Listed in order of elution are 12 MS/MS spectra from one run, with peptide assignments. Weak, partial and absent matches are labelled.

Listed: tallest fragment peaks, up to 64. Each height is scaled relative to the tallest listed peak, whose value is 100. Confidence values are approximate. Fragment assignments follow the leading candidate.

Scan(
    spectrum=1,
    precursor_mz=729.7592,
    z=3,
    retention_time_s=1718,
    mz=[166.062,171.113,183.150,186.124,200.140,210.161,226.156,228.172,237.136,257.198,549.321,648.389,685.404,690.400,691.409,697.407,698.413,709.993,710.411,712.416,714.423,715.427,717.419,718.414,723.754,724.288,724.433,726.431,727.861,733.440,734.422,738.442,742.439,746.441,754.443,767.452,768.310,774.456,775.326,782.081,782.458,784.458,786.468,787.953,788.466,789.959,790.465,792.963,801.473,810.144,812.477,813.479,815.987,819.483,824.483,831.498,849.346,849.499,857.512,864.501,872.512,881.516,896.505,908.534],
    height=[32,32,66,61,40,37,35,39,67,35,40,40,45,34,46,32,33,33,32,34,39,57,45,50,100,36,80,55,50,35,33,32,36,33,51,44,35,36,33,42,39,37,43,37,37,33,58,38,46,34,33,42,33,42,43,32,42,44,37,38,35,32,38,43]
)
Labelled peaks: no assignments
Putative peptide: unassigned

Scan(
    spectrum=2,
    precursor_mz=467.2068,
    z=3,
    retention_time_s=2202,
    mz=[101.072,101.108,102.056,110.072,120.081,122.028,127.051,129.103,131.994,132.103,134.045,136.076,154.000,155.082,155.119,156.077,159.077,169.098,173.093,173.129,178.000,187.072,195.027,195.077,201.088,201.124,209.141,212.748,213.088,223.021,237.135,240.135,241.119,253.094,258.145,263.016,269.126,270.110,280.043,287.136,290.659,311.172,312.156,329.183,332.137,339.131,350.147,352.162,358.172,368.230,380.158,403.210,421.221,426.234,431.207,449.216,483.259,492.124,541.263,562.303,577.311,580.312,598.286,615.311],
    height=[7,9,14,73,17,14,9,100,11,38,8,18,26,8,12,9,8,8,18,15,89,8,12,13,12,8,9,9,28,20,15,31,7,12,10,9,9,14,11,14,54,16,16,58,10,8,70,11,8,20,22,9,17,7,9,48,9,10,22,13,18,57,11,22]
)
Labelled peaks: no assignments
Putative peptide: no reliable match

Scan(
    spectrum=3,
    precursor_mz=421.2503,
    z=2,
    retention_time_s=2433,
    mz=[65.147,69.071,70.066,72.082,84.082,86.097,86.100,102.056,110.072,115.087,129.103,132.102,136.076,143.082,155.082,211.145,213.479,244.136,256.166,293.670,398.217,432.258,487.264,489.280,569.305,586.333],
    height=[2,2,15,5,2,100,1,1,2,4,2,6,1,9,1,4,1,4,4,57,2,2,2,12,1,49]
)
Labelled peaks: 432.258 [y4] | 489.280 [y5 +G] | 586.333 [y6 +P] | 293.670 [y6++] | 143.082 [b2 +AA] | 256.166 [b3 +I] | 569.305 [y6-NH3] | 115.087 [a2] | 155.082 [PG internal] | 211.145 [IP internal] | 398.217 [PGSR internal] | 70.066 [imm(P)] | 72.082 [imm(V)] | 86.097 [imm(L/I)]
Putative peptide: AAIPGSRAV (confidence 70%); AALPNRSL (confidence 20%)
The evidence is split between these peptides.

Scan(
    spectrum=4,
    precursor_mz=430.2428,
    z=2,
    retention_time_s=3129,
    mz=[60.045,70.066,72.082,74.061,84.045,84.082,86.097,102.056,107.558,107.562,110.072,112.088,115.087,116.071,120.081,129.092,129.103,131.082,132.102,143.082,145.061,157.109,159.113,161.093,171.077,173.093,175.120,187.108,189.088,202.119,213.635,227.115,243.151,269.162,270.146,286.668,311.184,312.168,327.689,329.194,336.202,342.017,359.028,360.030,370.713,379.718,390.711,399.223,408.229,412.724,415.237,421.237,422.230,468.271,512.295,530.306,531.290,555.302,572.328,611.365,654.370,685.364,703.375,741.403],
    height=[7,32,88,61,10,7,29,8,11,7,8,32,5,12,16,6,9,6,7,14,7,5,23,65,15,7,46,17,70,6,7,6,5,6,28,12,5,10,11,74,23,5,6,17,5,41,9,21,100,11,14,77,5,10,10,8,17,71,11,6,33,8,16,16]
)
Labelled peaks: 175.120 [y1 +R] | 329.194 [y3 +PG] | 243.151 [y4++ +R] | 572.328 [y5 +S] | 286.668 [y5++] | 336.202 [y6++ +V] | 379.718 [y7++ +S] | 189.088 [b2 +TS] | 531.290 [b5 +VSR] | 685.364 [b7 +PG] | 157.109 [y1-H2O] | 311.184 [y3-H2O] | 312.168 [y3-NH3] | 468.271 [y4-NH3] | 555.302 [y5-NH3] | 654.370 [y6-NH3] | 327.689 [y6-NH3++] | 741.403 [y7-NH3] | 370.713 [y7-H2O++] | 171.077 [b2-H2O] | 270.146 [b3-H2O] | 74.061 [a1] | 161.093 [a2] | 421.237 [precursor-H2O++] | 159.113 [SV-CO internal] | 187.108 [SV internal] | 60.045 [imm(S)] | 70.066 [imm(P)] | 72.082 [imm(V)] | 112.088 [imm(R-NH3)]
Putative peptide: TSVSRPGR (confidence 98%)

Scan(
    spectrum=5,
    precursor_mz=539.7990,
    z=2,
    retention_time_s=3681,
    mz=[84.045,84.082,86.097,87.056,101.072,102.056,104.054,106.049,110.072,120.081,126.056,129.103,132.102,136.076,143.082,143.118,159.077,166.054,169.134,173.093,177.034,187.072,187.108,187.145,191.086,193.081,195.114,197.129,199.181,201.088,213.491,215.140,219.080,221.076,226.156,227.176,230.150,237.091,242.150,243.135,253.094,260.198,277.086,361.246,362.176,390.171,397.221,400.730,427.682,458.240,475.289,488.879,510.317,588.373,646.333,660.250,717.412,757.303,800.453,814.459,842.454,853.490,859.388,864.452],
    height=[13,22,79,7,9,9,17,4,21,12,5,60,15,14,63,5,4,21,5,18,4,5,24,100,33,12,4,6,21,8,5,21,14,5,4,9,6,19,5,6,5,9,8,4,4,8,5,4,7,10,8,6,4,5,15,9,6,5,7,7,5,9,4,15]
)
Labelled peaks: 588.373 [y6] | 717.412 [y7 +E] | 864.452 [y8 +M[Oxidation]] | 215.140 [b2 +TL] | 362.176 [b3 +M[Oxidation]] | 129.103 [y1-H2O] | 800.453 [y8-CH4SO] | 197.129 [b2-H2O] | 187.145 [a2] | 242.150 [AAV internal] | 390.171 [LM[Oxidation]E internal] | 84.045 [imm(E-H2O)] | 84.082 [imm(K-NH3)] | 86.097 [imm(L/I)] | 102.056 [imm(E)] | 104.054 [imm(M)]
Putative peptide: TLM[Oxidation]ESLAAVK (confidence 35%)

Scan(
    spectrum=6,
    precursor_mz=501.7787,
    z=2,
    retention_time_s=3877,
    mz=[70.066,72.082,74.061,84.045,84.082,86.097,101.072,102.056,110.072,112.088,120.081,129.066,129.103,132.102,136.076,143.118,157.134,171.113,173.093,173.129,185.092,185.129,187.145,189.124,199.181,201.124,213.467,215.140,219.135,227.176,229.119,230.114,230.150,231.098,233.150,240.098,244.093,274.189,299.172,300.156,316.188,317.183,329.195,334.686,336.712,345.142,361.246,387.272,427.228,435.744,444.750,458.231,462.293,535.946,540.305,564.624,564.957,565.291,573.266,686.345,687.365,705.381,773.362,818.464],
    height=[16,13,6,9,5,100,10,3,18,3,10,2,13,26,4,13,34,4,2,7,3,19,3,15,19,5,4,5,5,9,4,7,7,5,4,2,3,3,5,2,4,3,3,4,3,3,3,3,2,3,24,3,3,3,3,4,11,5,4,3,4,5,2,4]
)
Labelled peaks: no assignments
Putative peptide: unidentified

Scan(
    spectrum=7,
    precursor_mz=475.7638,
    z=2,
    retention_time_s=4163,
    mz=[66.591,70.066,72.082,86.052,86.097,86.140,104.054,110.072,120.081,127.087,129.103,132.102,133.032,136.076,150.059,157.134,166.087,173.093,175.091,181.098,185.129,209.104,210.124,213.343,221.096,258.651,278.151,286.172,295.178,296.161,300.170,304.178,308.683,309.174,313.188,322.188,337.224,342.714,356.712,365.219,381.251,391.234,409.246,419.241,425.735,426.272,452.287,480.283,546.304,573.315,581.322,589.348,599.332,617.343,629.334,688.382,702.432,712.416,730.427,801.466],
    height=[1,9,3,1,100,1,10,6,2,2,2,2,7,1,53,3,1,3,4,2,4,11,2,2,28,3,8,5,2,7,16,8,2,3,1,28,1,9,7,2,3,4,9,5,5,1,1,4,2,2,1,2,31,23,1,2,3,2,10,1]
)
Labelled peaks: 150.059 [y1 +M] | 221.096 [y2 +A] | 629.334 [y6] | 209.104 [b2 +HA] | 322.188 [b3 +I] | 419.241 [b4 +P] | 210.124 [b4++] | 258.651 [b5++ +P] | 617.343 [b6 +T] | 309.174 [b6++] | 730.427 [b7 +L] | 801.466 [b8 +A] | 304.178 [b3-H2O] | 599.332 [b6-H2O] | 300.170 [b6-H2O++] | 712.416 [b7-H2O] | 356.712 [b7-H2O++] | 589.348 [a6] | 702.432 [a7] | 157.134 [AI-CO internal] | 185.129 [AI internal] | 278.151 [PPT-H2O internal] | 296.161 [PPT internal] | 409.246 [IPPT internal] | 480.283 [PPTLA internal] | 70.066 [imm(P)] | 86.097 [imm(L/I)] | 104.054 [imm(M)] | 110.072 [imm(H)]
Putative peptide: HAIPPTLAM (confidence 95%)

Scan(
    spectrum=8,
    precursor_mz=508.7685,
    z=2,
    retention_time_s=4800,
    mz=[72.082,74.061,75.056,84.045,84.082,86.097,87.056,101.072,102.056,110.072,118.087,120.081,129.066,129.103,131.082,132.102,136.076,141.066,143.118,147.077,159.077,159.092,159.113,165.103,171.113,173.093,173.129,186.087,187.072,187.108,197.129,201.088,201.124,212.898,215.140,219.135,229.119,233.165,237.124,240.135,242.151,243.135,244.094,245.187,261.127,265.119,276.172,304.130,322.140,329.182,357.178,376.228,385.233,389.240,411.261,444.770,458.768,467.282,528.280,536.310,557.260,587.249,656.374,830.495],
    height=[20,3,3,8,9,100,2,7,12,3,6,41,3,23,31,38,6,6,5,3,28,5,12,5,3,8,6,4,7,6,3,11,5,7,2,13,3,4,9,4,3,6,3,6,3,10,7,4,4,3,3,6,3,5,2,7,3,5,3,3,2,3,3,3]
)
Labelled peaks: 132.102 [y1 +L] | 219.135 [y2 +S] | 201.088 [b2 +AE] | 557.260 [b5 +IEN] | 201.124 [y2-H2O] | 329.182 [y3-H2O] | 173.093 [a2] | 357.178 [IEN internal] | 84.045 [imm(E-H2O)] | 86.097 [imm(L/I)] | 87.056 [imm(N)] | 101.072 [imm(Q)] | 102.056 [imm(E)]
Putative peptide: AEIENLQSL (confidence 50%); GADLNLVDSL (confidence 10%)
The evidence is split between these peptides.

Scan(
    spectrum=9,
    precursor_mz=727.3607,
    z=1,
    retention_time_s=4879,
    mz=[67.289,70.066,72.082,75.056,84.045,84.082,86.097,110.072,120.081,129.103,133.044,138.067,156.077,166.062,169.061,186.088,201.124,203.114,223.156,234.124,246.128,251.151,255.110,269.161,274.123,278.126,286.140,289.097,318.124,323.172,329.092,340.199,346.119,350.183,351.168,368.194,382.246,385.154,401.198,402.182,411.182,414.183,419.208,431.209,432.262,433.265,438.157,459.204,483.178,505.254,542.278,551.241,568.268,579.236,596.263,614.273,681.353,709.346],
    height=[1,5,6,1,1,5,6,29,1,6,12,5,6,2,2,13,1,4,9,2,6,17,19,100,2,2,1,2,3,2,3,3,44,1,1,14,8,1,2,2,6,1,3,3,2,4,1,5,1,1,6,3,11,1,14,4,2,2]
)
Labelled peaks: 269.161 [y2 +HL] | 402.182 [b5] | 459.204 [b6 +G] | 596.263 [b7 +H] | 251.151 [y2-H2O] | 411.182 [y4-H2O] | 431.209 [a6] | 568.268 [a7] | 709.346 [precursor-H2O] | 289.097 [AGCG internal] | 86.097 [imm(L/I)] | 110.072 [imm(H)]
Putative peptide: GLAGCGHL (confidence 80%)

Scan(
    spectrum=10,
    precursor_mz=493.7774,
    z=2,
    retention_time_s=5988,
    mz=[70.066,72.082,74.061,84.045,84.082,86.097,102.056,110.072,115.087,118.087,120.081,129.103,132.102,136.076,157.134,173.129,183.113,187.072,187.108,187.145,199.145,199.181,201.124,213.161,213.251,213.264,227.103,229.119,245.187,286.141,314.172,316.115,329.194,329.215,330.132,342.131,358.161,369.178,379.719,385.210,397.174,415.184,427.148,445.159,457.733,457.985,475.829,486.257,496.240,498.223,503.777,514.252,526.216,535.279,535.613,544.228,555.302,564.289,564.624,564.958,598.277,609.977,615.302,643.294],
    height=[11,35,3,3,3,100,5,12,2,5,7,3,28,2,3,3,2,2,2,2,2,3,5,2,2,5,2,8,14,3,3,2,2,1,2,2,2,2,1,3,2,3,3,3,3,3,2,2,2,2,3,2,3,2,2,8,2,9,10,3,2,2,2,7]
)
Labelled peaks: 132.102 [y1 +L] | 245.187 [y2 +L] | 229.119 [b2 +VE] | 358.161 [b3 +E] | 544.228 [b5 +AD] | 643.294 [b6 +V] | 526.216 [b5-H2O] | 201.124 [a2] | 615.302 [a6] | 187.072 [AD internal] | 199.145 [VV internal] | 213.161 [VL internal] | 286.141 [ADV internal] | 314.172 [DVV internal] | 316.115 [EAD internal] | 330.132 [EEA internal] | 385.210 [ADVV internal] | 415.184 [EADV internal] | 445.159 [EEAD internal] | 72.082 [imm(V)] | 84.045 [imm(E-H2O)] | 86.097 [imm(L/I)] | 102.056 [imm(E)]
Putative peptide: VEEADVVLL (confidence 90%)

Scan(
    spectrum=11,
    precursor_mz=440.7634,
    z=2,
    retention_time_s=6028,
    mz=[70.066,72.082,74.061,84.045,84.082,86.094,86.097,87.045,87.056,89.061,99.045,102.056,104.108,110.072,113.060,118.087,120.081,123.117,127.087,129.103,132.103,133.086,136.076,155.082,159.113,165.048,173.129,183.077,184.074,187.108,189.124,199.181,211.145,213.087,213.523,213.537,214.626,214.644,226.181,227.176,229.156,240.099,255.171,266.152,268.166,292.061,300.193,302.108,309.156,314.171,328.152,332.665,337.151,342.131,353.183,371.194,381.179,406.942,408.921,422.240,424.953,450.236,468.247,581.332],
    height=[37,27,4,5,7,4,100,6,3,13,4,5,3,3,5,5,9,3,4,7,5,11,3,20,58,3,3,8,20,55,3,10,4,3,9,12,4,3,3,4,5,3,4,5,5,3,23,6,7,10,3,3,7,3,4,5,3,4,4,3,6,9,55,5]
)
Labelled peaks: 132.103 [y1 +L] | 229.156 [y2 +P] | 300.193 [y3 +A] | 314.171 [b3 +ALE] | 371.194 [b4 +G] | 468.247 [b5 +P] | 581.332 [b6 +L] | 211.145 [y2-H2O] | 353.183 [b4-H2O] | 450.236 [b5-H2O] | 268.166 [GPL internal] | 70.066 [imm(P)] | 84.045 [imm(E-H2O)] | 86.097 [imm(L/I)] | 102.056 [imm(E)]
Putative peptide: ALEGPLAPL (confidence 85%); LEAPGLAPL (confidence 5%)
The evidence is split between these peptides.

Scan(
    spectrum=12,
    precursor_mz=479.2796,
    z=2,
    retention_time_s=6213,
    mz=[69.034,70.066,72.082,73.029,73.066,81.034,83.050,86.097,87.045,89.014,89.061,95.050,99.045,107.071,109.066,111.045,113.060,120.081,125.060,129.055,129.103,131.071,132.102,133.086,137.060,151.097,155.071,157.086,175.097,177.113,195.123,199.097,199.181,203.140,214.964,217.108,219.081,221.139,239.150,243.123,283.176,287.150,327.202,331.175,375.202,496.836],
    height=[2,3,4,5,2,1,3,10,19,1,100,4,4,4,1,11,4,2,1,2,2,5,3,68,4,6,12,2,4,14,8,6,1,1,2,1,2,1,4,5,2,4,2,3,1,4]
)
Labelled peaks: no assignments
Putative peptide: not identified

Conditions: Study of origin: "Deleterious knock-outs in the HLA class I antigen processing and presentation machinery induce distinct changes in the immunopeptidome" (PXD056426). Species of origin: Homo sapiens. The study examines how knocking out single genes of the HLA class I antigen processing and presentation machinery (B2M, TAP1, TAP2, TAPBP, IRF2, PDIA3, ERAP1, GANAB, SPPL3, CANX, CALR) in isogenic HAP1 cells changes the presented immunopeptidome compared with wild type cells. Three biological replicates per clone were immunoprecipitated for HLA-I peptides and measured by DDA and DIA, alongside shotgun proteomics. Digestion protocol: none (no protease). How were the spectra acquired? On Q Exactive HF, using HCD.